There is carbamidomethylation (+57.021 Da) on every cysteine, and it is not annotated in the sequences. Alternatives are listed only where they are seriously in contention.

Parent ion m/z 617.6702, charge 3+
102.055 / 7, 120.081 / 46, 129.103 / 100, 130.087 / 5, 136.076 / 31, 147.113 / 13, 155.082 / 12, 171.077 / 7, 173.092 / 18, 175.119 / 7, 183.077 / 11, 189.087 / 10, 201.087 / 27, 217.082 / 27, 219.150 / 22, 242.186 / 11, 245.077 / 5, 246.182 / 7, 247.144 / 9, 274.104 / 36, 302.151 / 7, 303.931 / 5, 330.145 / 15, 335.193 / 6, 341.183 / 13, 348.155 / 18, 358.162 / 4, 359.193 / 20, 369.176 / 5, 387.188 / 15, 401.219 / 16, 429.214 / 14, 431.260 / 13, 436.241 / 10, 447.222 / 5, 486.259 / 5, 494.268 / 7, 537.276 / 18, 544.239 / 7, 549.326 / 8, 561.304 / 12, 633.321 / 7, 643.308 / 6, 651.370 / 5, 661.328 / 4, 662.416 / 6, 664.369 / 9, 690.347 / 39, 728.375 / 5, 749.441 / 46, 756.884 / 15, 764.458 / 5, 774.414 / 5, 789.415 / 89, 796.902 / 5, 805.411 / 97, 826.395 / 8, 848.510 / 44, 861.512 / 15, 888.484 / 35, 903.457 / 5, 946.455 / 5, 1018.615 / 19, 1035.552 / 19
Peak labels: y(1) +R (175.119), y(4) +WFR (664.369), y(11)²⁺ (728.375), y(12)²⁺ +G (756.884), y(13)²⁺ +P (805.411), y(13)³⁺ (537.276), b(2) +LK (242.186), y(13)-NH3²⁺ (796.902), immonium E (102.055), immonium F (120.081), immonium Y (136.076)
Leading candidate: LKPGYLEATVDWFRR, highly likely
Elemental formula: C87H131N23O22
Precursor mass error: +2.6 ppm
Bonds covered: 5 of 14
From protein: Inorganic pyrophosphatase (Ppa1, Q9D819)
Taxon: Mus musculus
Precursor neutral mass: 1849.989 Da
Order not fixed by the main ion series: L1-K2, Y5-D11, W12-R14
Probable co-eluting peptide: TDGLVSLLTTSK, 2+, precursor 617.85. Ions: y(1) (147.113), b(2) (217.082), b(3) (274.104), y(3) (335.193), b(4) (387.188), y(4) (436.241), b(5) (486.259), y(5) (549.326), y(7) (749.441), y(8) (848.510), y(10) (1018.615)

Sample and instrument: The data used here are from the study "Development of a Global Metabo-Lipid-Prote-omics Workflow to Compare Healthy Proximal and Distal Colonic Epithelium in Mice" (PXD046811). Sample: Mus musculus. Sample conditions: genotype: wild type; health: healthy. Enzyme used for proteolysis: trypsin. How were the spectra acquired? On Q Exactive HF-X, using HCD.